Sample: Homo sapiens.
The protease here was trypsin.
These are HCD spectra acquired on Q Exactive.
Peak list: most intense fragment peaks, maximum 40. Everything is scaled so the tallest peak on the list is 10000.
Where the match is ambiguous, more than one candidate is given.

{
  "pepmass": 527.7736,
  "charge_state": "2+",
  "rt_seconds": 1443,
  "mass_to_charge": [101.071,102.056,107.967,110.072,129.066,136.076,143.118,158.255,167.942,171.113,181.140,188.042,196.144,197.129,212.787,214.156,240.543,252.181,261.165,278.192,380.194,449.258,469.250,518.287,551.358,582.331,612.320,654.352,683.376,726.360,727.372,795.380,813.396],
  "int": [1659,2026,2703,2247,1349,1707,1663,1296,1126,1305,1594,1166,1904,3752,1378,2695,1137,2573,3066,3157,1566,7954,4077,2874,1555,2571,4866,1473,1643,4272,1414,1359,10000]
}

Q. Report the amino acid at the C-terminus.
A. R, arginine.

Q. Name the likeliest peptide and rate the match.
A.
- AGLSNYGNPR(+6) (confidence 0.99)

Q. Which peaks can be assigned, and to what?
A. a2 101.071 | b2 129.066 | imm. Y 136.076 | int(GL-CO) 143.118 | int(GL) 171.113 | y1 181.140 | a3 214.156 | y2-NH3 261.165 | y2 278.192 | y4 449.258 | y5 612.320 | y6 726.360 | y7-H2O 795.380 | y7 813.396

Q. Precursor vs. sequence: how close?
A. Calc. m/z 527.7722, error +2.6 ppm.